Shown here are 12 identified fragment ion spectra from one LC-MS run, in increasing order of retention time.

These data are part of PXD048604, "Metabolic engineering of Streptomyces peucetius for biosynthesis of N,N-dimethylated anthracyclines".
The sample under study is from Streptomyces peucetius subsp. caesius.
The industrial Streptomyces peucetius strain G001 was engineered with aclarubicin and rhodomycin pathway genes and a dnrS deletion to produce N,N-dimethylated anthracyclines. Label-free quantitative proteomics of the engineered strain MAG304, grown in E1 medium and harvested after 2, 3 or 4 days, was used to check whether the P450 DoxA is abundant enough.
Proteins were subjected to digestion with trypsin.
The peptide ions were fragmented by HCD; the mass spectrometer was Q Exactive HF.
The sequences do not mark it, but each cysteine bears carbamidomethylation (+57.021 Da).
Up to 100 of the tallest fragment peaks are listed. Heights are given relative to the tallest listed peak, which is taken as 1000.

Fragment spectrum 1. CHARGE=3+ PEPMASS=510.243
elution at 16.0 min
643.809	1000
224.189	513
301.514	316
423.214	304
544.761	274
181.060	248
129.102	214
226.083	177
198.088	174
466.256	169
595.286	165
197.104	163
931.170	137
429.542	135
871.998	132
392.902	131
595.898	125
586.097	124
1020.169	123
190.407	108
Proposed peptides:
* QNPTQDAEREQGR	90%
Source protein: Phosphoenolpyruvate-protein phosphotransferase (ptsP, A0ABY6I2E0) | Measured neutral mass: 1527.707 Da
Marked peaks:
423.214	y7++
544.761	y9++
595.286	y10++
643.809	y11++
429.542	y11+++
226.083	b2-NH3

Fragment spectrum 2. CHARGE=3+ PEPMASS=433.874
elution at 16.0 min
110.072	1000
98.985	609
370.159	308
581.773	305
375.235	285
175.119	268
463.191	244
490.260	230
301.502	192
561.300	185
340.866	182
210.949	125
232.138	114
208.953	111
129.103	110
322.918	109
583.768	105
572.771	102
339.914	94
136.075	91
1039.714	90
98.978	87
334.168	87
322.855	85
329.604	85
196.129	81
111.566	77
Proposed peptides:
* HGRDGTDADLSR	90%
Measured neutral mass: 1298.600 Da
Marked peaks:
175.119	y1
375.235	y3
490.260	y4
561.300	y5
581.773	y11++
370.159	b7++
463.191	b9++
572.771	y11-H2O++
110.072	immonium H

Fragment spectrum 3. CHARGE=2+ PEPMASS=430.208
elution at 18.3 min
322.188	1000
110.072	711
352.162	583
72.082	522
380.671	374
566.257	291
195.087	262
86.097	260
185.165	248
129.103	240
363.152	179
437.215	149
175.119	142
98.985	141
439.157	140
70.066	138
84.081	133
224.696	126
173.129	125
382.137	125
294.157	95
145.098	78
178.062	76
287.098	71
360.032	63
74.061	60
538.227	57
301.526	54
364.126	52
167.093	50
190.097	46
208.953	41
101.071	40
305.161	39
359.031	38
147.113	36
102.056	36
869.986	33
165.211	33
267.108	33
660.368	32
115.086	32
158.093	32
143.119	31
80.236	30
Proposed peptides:
* VGHEDFR	99%
Measured neutral mass: 858.401 Da
Marked peaks:
175.119	y1
322.188	y2
437.215	y3
566.257	y4
352.162	y5++
380.671	y6++
294.157	b3
538.227	b5
158.093	y1-NH3
305.161	y2-NH3
129.103	a2
167.093	int(GH-CO)
195.087	int(GH)
267.108	int(HE)
364.126	int(HED-H2O)
382.137	int(HED)
439.157	int(GHED)
72.082	immonium V
102.056	immonium E
110.072	immonium H

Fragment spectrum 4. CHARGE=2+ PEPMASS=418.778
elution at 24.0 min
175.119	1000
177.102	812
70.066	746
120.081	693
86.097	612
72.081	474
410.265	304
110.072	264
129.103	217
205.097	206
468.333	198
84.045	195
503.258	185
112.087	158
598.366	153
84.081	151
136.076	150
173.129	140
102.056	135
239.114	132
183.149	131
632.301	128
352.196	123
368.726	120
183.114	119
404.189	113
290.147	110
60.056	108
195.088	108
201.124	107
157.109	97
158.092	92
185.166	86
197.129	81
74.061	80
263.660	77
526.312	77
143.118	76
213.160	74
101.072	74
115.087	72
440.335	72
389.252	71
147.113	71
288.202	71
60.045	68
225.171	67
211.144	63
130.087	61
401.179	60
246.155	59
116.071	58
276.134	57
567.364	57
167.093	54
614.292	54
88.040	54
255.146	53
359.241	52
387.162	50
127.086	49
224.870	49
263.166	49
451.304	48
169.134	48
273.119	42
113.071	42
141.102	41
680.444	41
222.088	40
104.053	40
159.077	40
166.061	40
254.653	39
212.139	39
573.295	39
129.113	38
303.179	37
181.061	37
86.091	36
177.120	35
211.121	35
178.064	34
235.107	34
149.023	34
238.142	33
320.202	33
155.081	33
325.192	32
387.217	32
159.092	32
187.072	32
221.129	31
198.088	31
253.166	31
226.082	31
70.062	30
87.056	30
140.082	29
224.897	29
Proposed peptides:
* RLVVPPR	95%
Source protein: Helix-turn-helix domain-containing protein (OGH68_12710, A0ABY6I5Z3) | Measured neutral mass: 835.541 Da
Marked peaks:
175.119	y1
567.364	y5
680.444	y6
468.333	b4
157.109	y1-H2O
158.092	y1-NH3
255.146	y2-NH3
352.196	y3-NH3
253.166	b2-NH3
451.304	b4-NH3
129.113	a1
440.335	a4
410.265	parent-NH3++
70.066	immonium P
72.081	immonium V
86.097	immonium L/I
112.087	immonium R-NH3

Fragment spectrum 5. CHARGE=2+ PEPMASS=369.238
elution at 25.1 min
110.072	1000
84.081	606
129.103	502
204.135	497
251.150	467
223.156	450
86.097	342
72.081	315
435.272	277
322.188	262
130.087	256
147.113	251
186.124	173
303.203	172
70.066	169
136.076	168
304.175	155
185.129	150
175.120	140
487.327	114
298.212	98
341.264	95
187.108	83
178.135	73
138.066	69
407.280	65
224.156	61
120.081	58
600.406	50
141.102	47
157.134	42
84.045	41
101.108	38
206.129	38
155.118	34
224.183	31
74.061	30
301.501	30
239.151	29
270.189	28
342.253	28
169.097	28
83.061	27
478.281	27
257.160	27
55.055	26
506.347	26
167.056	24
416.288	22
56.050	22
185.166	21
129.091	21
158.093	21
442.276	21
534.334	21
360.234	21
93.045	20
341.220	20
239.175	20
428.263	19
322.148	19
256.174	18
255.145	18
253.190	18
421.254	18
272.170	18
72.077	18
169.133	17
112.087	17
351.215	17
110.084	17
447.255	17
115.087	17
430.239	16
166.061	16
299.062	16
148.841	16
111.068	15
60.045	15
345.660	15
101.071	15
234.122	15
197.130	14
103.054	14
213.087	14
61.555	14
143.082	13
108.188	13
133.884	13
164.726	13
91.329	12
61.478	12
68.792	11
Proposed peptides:
* HLALVGK	99%
Measured neutral mass: 736.461 Da
Marked peaks:
147.113	y1
204.135	y2
303.203	y3
416.288	y4
487.327	y5
600.406	y6
251.150	b2
322.188	b3
435.272	b4
129.103	y1-H2O
130.087	y1-NH3
186.124	y2-H2O
187.108	y2-NH3
304.175	b3-H2O
223.156	a2
407.280	a4
360.234	parent-H2O++
157.134	int(LA-CO)
185.129	int(LA)
298.212	int(LAL)
341.220	int(ALVG)
72.081	immonium V
84.081	immonium K-NH3
86.097	immonium L/I
101.108	immonium K
110.072	immonium H

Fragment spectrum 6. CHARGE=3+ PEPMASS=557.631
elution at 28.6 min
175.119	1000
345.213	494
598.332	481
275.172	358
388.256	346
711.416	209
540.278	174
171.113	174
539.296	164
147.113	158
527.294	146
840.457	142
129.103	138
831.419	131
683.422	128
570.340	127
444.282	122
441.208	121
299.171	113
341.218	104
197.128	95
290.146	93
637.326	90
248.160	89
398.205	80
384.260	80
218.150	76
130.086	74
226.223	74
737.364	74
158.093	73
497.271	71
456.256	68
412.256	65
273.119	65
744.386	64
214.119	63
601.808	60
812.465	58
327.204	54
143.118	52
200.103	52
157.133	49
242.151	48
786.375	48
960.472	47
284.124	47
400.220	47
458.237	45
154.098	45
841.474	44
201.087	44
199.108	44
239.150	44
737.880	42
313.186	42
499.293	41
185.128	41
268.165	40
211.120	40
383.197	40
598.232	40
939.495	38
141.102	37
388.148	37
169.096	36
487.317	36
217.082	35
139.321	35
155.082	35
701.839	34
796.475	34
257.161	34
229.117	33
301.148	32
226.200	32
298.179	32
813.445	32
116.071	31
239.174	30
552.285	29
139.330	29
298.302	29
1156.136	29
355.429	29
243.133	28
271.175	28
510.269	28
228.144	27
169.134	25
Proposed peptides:
* ARVEAALESGQDVPTK	99%
Source protein: DNA-directed RNA polymerase subunit beta (rpoB, A0ABY6IC83) | Measured neutral mass: 1669.871 Da
Marked peaks:
147.113	y1
248.160	y2
345.213	y3
444.282	y4
744.386	y7
831.419	y8
960.472	y9
228.144	b2
456.256	b4
527.294	b5
598.332	b6
711.416	b7
840.457	b8
129.103	y1-H2O
130.086	y1-NH3
116.071	y2-NH3++
327.204	y3-H2O
211.120	b2-NH3
510.269	b5-NH3
683.422	a7
812.465	a8
273.119	int(SGQ)
388.148	int(SGQD)

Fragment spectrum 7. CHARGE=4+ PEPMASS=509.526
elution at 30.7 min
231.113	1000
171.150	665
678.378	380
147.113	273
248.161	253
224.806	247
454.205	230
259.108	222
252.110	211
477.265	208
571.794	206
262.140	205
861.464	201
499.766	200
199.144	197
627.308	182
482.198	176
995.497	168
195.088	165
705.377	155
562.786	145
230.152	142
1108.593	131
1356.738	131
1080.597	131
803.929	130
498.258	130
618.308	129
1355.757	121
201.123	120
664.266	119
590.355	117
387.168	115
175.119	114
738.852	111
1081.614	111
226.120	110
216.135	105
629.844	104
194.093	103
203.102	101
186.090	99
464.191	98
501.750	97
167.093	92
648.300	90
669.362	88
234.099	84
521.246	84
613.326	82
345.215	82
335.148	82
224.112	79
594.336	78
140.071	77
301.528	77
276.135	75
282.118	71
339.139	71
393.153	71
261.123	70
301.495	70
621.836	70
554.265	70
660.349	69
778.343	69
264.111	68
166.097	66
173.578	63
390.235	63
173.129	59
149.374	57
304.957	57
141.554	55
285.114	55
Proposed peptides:
* VVTEGGHPASGRPQLMGITK	90%
Source protein: DNA-directed RNA polymerase subunit beta' (rpoC, A0ABY6I9X6) | Measured neutral mass: 2034.075 Da
Marked peaks:
147.113	y1
248.161	y2
594.336	y11++
1355.757	y13
678.378	y13++
803.929	y16++
199.144	b2
230.152	y2-H2O
201.123	y4-NH3++
171.150	a2
252.110	int(GGH)

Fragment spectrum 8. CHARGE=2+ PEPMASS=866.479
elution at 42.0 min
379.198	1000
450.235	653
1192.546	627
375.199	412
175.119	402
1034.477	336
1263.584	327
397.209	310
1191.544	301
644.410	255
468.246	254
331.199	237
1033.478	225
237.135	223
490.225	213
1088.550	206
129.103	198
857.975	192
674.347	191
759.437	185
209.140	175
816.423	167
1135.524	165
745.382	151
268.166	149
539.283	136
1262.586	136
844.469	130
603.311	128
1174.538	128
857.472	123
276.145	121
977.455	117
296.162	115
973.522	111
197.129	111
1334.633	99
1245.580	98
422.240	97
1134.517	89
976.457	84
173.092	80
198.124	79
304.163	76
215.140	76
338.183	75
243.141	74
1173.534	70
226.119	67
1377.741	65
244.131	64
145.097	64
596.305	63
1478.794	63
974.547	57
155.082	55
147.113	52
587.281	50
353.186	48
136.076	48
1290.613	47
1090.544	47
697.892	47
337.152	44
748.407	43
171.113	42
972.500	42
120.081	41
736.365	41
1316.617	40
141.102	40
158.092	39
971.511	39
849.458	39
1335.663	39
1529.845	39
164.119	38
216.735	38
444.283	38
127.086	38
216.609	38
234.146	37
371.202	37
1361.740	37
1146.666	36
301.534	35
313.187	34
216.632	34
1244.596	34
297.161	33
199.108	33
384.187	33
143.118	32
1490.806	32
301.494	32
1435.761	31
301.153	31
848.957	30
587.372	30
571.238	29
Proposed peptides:
* HVTPAVRPDDVLSGLR	90%
Source protein: TIGR03936 family radical SAM-associated protein (OGH68_11820, A0ABY6I802) | Measured neutral mass: 1730.943 Da
Marked peaks:
175.119	y1
644.410	y6
759.437	y7
971.511	y9
697.892	y13++
237.135	b2
338.183	b3
973.522	b9
1088.550	b10
158.092	y1-NH3
1377.741	y13-NH3
1478.794	y14-NH3
209.140	a2
857.472	parent-H2O++
857.975	parent-NH3++

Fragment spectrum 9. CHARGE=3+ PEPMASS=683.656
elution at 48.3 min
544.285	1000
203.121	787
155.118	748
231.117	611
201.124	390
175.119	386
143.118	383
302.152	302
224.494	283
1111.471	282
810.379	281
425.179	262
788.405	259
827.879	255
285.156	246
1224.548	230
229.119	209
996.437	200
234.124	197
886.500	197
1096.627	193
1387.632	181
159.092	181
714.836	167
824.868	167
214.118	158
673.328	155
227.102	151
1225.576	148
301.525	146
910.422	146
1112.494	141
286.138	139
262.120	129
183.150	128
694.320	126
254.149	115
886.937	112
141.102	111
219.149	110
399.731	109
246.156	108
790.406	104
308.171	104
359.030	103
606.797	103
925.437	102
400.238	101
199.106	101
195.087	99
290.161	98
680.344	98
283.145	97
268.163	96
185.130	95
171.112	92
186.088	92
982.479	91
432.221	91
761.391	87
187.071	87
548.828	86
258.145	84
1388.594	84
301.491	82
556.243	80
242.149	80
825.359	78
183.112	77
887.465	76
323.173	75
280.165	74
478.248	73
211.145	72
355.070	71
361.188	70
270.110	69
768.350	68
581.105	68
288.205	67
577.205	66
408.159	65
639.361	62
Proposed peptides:
* VMAVNFYLDADHEPGTGGR	99%
Measured neutral mass: 2047.946 Da
Marked peaks:
175.119	y1
544.285	y6
673.328	y7
810.379	y8
996.437	y10
1111.471	y11
556.243	y11++
1224.548	y12
1387.632	y13
694.320	y13++
824.868	y15++
231.117	b2
302.152	b3
203.121	a2
285.156	int(AVN)
361.188	int(VNF)
425.179	int(NFY)
432.221	int(AVNF)

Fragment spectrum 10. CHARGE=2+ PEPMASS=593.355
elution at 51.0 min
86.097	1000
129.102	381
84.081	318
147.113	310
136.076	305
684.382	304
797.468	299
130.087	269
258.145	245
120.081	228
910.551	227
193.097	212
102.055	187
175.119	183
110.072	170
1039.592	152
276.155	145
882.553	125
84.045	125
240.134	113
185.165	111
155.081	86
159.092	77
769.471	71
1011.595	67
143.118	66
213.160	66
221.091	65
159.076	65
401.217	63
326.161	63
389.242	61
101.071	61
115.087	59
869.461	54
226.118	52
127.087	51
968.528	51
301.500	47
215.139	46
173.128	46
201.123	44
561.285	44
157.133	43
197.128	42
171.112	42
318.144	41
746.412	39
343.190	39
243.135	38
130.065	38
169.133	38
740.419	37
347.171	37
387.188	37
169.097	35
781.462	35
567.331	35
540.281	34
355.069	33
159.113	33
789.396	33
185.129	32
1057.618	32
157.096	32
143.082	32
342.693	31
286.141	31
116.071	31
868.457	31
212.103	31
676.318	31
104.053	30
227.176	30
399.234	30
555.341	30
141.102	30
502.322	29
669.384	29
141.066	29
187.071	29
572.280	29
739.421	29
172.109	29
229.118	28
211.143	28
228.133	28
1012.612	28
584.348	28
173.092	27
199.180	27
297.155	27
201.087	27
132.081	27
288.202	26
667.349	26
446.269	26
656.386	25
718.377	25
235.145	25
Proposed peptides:
* WRIVEILEK	99%
Source protein: Small ribosomal subunit protein uS17 (rpsQ, A0ABY6ID45) | Measured neutral mass: 1184.695 Da
Marked peaks:
147.113	y1
276.155	y2
389.242	y3
502.322	y4
343.190	b2
555.341	b4
684.382	b5
342.693	b5++
797.468	b6
399.234	b6++
910.551	b7
1039.592	b8
129.102	y1-H2O
130.087	y1-NH3
258.145	y2-H2O
326.161	b2-NH3
667.349	b5-NH3
656.386	a5
769.471	a6
882.553	a7
1011.595	a8
584.348	parent-H2O++
84.045	immonium E-H2O
84.081	immonium K-NH3
86.097	immonium L/I
102.055	immonium E
159.092	immonium W
Probable co-eluting peptide: KDPQAFTSLLDGVEEK [z=3] - b5 540.281, y5 561.285, y6 676.318, y7 789.396

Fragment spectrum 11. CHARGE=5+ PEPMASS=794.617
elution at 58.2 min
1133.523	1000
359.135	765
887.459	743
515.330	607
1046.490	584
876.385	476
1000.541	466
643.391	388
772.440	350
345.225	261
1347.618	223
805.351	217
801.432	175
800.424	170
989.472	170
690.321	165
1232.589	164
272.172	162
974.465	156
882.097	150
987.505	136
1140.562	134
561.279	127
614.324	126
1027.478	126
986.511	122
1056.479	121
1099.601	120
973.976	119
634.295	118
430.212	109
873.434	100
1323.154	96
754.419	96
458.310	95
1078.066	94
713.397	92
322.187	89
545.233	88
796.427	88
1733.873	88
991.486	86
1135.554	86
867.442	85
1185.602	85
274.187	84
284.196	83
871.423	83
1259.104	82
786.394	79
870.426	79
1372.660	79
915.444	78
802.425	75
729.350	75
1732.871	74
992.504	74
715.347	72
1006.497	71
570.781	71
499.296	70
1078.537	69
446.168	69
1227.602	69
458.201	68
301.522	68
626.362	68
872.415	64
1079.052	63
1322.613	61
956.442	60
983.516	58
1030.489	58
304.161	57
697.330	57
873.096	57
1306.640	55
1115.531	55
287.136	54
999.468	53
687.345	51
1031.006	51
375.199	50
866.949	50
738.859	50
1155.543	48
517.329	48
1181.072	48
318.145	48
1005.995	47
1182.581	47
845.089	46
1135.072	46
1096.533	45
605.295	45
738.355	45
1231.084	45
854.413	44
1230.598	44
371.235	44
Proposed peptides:
* IIGPTTAEDRGAAISFTLGDIHPHDVGQVLDEQGIAVR	90%
Source protein: cysteine desulfurase (OGH68_08305, A0ABY6I685) | Measured neutral mass: 3968.049 Da
Marked peaks:
274.187	y2
345.225	y3
458.310	y4
515.330	y5
643.391	y6
772.440	y7
887.459	y8
1000.541	y9
1099.601	y10
1732.871	y16
866.949	y16++
1078.066	y20++
284.196	b3
626.362	y6-NH3
754.419	y7-H2O
870.426	y8-NH3
983.516	y9-NH3
1227.602	b24-NH3++
458.201	int(EDRG)
634.295	int(PHDVGQ)
871.423	y8-NH3 13C
1733.873	y16 13C

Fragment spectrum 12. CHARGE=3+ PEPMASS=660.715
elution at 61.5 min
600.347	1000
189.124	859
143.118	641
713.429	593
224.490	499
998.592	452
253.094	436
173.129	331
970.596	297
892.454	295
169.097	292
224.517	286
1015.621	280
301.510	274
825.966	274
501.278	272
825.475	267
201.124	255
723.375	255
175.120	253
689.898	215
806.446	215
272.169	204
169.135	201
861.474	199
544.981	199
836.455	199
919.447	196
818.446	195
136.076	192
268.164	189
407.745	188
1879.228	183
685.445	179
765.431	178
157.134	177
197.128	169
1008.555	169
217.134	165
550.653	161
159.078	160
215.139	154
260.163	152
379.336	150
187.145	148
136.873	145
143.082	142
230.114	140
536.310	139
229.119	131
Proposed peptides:
* TRATAVLTAIKHDLSAAAGL	90%
Measured neutral mass: 1979.123 Da
Marked peaks:
189.124	y2
260.163	y3
501.278	b5
600.347	b6
713.429	b7
407.745	b8++
998.592	b10
689.898	b13++
825.475	b16++
230.114	int(SAA)